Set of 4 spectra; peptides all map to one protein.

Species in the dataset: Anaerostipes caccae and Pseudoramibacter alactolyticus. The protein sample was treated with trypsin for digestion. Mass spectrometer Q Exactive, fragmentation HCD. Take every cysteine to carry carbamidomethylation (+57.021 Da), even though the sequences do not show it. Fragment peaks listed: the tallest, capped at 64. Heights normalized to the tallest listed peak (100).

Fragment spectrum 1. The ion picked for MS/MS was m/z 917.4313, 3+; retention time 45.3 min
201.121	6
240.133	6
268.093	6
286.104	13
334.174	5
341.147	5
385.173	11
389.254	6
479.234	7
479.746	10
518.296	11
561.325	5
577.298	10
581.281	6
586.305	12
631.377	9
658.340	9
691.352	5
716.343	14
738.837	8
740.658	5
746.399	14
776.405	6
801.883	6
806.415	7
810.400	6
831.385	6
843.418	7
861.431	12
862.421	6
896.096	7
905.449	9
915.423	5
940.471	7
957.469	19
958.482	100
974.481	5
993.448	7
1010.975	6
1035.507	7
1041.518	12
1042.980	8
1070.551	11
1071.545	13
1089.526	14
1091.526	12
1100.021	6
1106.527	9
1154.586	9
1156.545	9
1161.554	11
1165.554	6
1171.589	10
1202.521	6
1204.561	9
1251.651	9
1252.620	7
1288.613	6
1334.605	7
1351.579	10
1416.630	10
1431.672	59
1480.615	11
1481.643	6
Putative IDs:
1. KITEADGQNITVEM[+15.9949]DMPDDIEITR (0.90)
Interpreted peaks: 201.12 is internal TV; 389.25 is y3+; 479.23 is b9++; 479.75 is y8++; 518.30 is y4+; 577.30 is b11-H2O++; 586.31 is b11++; 631.38 is y5+; 658.34 is b6+; 691.35 is b13-H2O++; 746.40 is y6+; 831.39 is b15++; 843.42 is b8+; 861.43 is y7+; 896.10 is parent-CH4SO+++; 940.47 is y8-H2O+; 957.47 is b9+; 958.48 is y8+; 1070.55 is b10+; 1071.55 is b10+ isotope; 1089.53 is y9+; 1154.59 is b11-NH3+; 1171.59 is b11+; 1204.56 is y10+; 1288.61 is b23++; 1351.58 is y11+; 1416.63 is y12-CH4SO+; 1480.62 is y12+

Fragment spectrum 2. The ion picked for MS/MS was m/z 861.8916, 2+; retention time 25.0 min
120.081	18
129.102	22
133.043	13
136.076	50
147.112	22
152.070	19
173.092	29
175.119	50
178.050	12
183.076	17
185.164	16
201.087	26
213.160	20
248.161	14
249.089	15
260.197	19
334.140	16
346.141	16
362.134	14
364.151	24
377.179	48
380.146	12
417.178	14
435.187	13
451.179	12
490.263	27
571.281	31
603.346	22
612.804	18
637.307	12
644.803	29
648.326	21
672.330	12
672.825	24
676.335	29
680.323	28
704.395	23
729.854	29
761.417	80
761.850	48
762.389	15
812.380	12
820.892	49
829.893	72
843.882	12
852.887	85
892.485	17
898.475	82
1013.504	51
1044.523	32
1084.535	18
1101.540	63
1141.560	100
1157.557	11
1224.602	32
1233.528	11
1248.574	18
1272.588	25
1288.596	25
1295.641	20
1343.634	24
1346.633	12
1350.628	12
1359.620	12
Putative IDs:
1. EAYAM[+15.9949]GADHGTLISDR (0.99)
Interpreted peaks: 136.08 is Imm-Y; 173.09 is a2+; 175.12 is y1+; 183.08 is b2-H2O+; 201.09 is b2+; 346.14 is b3-H2O+; 364.15 is b3+; 377.18 is y3+; 417.18 is b4-H2O+; 435.19 is b4+; 490.26 is y4+; 571.28 is y11++; 603.35 is y5+; 612.80 is y12-CH4SO++; 644.80 is y12++; 648.33 is y13-CH4SO++; 680.32 is y13++; 704.40 is y6+; 729.85 is y14-CH4SO++; 761.42 is y7+; 761.85 is y14++; 829.89 is parent-CH4SO++; 852.89 is parent-H2O++; 898.48 is y8+; 1013.50 is y9+; 1084.54 is y10+; 1141.56 is y11+; 1224.60 is y12-CH4SO+; 1233.53 is b12+; 1288.60 is y12+; 1295.64 is y13-CH4SO+; 1359.62 is y13+

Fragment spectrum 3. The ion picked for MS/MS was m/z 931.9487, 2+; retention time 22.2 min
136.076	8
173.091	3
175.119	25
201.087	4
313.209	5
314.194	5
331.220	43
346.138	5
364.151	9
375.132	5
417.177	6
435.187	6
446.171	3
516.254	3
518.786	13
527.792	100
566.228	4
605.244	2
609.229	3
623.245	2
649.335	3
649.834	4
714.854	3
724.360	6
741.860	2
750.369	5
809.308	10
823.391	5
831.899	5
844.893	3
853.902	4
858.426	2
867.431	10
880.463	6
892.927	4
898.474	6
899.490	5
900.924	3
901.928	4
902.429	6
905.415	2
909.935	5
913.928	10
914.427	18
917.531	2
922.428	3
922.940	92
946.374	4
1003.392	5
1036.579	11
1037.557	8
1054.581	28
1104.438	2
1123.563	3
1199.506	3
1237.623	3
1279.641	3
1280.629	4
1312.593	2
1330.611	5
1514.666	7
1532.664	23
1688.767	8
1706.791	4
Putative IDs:
1. EAYAMGADHGTLISDRR (0.99)
Interpreted peaks: 136.08 is Imm-Y; 173.09 is a2+; 175.12 is y1+; 201.09 is b2+; 313.21 is y2-H2O+; 314.19 is y2-NH3+; 331.22 is y2+; 346.14 is b3-H2O+; 364.15 is b3+; 375.13 is internal MGAD; 417.18 is b4-H2O+; 435.19 is b4+; 516.25 is y4-NH3+; 518.79 is y9-H2O++; 527.79 is y9++; 566.23 is b5+; 605.24 is b6-H2O+; 623.25 is b6+; 649.34 is y12++; 649.83 is y12++ isotope; 714.85 is y13++; 741.86 is y14-NH3++; 750.37 is y14++; 809.31 is b8+; 823.39 is y15-NH3++; 831.90 is y15++; 844.89 is b16++; 858.43 is y16-H2O++; 867.43 is y16++; 922.94 is parent-H2O++; 946.37 is b9+; 1003.39 is b10+; 1036.58 is y9-H2O+; 1037.56 is y9-NH3+; 1054.58 is y9+; 1104.44 is b11+; 1199.51 is b12-H2O+; 1279.64 is y12-H2O+; 1280.63 is y12-NH3+; 1312.59 is b13-H2O+; 1330.61 is b13+; 1514.67 is b15-H2O+; 1532.66 is b15+; 1688.77 is b16+

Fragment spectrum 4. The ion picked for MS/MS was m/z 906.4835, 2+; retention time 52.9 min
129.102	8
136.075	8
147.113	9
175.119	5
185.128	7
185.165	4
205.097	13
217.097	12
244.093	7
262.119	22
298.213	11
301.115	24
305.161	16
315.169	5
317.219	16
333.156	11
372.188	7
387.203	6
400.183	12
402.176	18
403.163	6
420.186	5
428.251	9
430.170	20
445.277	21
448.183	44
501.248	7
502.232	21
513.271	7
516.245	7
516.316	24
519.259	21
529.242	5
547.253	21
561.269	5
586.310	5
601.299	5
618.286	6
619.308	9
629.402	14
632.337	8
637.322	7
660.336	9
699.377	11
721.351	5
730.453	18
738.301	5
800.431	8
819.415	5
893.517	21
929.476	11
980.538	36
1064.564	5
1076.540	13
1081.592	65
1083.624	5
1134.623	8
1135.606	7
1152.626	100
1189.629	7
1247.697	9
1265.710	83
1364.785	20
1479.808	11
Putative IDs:
1. FGGADVLATSYTLAQGIK (0.99)
Interpreted peaks: 129.10 is y1-H2O+; 136.08 is Imm-Y; 147.11 is y1+; 185.13 is internal LA; 205.10 is b2+; 244.09 is internal GAD; 262.12 is b3+; 301.12 is internal GGAD; 305.16 is a4+; 317.22 is y3+; 333.16 is b4+; 420.19 is a5+; 428.25 is y4-NH3+; 430.17 is b5-H2O+; 445.28 is y4+; 448.18 is b5+; 516.32 is y5+; 519.26 is a6+; 529.24 is b6-H2O+; 547.25 is b6+; 629.40 is y6+; 632.34 is a7+; 660.34 is b7+; 730.45 is y7+; 893.52 is y8+; 980.54 is y9+; 1064.56 is y10-NH3+; 1081.59 is y10+; 1134.62 is y11-H2O+; 1135.61 is y11-NH3+; 1152.63 is y11+; 1247.70 is y12-H2O+; 1265.71 is y12+; 1364.79 is y13+; 1479.81 is y14+

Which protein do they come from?
Electron transfer flavoprotein small subunit (ANACAC_01351, B0MCQ9, Anaerostipes caccae).

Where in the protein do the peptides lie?
EAYAMGADHGTLISDR (96-111), EAYAMGADHGTLISDRR (96-112), FGGADVLATSYTLAQGIK (113-130), KITEADGQNITVEMDMPDDIEITR (170-193).

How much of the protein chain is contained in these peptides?
Of the 286 residues in the protein, the peptides cover 59, or 21%.